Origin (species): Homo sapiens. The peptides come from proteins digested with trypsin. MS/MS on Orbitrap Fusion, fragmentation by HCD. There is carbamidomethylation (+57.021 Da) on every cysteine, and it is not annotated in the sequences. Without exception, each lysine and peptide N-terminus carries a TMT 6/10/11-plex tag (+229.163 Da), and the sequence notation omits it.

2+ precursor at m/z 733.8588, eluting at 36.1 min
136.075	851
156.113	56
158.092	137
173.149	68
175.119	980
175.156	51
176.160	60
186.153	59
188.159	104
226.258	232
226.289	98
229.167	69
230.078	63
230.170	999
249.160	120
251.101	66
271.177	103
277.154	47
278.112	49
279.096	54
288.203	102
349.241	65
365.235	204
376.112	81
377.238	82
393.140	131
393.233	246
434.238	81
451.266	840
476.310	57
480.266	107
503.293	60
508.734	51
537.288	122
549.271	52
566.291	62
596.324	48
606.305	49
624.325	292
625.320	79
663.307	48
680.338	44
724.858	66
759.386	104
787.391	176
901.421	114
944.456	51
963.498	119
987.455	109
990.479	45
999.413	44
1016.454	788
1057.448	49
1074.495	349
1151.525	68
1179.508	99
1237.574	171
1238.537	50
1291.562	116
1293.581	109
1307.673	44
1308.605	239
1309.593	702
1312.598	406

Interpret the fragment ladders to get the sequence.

The precursor appears at m/z 733.8588 with charge 2+; its neutral mass is 1465.703 Da.

y ions read from the C-terminal end; the starting point is water plus a proton (19.018):
y1 175.119: +156.101 = R
y2 288.203: +113.084 = L/I
y3 451.266: +163.063 = Y
y4 566.291: +115.025 = D
y5 680.338: +114.047 = N
y ion 987.455: +307.117 = tentatively C(+57.02) + F, order unknown
y ion 1074.495: +87.040 = S
From the last y ion up to MH+: 392.22 = Y with the terminal +229.16

For the b series, read from the N-terminus and start from a proton (1.007):
b1 393.233: +392.226 = Y with the terminal +229.16
b2 480.266: +87.033 = S
b3 537.288: +57.022 = G
b4 624.325: +87.037 = S
b5 787.391: +163.066 = Y
b6 901.421: +114.030 = N
b7 1016.454: +115.033 = D
b8 1179.508: +163.054 = Y
Gap from the last b ion to MH+ - H2O: 269.19 = tentatively L/I + R, order unknown

The spectrum is assigned to YSGSYNDYLR, calculated mass 1465.704 Da. The mass differences alone cannot distinguish L from I.

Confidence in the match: 0.99
Marked peaks: 175.119 = y1 +R, 288.203 = y2 +L, 451.266 = y3 +Y, 566.291 = y4 +D, 680.338 = y5 +N, 987.455 = y8 +GSY, 1074.495 = y9 +S, 393.233 = b1 +Y, 480.266 = b2 +S, 537.288 = b3 +G, 624.325 = b4 +S, 787.391 = b5 +Y, 901.421 = b6 +N, 1016.454 = b7 +D, 1179.508 = b8 +Y, 158.092 = y1-17, 271.177 = y2-17, 434.238 = y3-17, 549.271 = y4-17, 663.307 = y5-17, 1057.448 = y9-17, 606.305 = b4-18, 999.413 = b7-17, 365.235 = a1, 596.324 = a4, 759.386 = a5, 1151.525 = a8, 724.858 = p-18^2, 230.078 = int. ND, 249.160 = int. YL-28, 251.101 = int. SY, 277.154 = int. YL, 278.112 = int. YN, 279.096 = int. DY, 393.140 = int. YND, 136.075 = imm Y, 230.170 = tag ion